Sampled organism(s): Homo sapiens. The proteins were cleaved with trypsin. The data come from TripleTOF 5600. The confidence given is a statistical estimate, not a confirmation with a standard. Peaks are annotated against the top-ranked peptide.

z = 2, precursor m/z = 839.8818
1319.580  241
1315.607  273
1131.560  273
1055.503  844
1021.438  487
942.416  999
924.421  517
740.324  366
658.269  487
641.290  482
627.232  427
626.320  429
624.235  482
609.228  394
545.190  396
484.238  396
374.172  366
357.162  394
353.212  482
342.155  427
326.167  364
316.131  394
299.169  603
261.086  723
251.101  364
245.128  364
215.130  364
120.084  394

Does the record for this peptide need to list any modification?
No reportable modification.

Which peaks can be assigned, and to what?
251.101: y2, 299.169: NAI internal, 316.131: b3, 374.172: IME internal, 545.190: b5, 658.269: b6, 740.324: b7-NH3, 924.421: b9-H2O, 942.416: b9, 1055.503: b10, 1315.607: b12

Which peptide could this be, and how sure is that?
NNSNDIVNAIMELTM - 0.99

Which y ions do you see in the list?
y2.

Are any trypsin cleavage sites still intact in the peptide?
Zero.

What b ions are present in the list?
b3, b5, b6, b9, b10 and b12.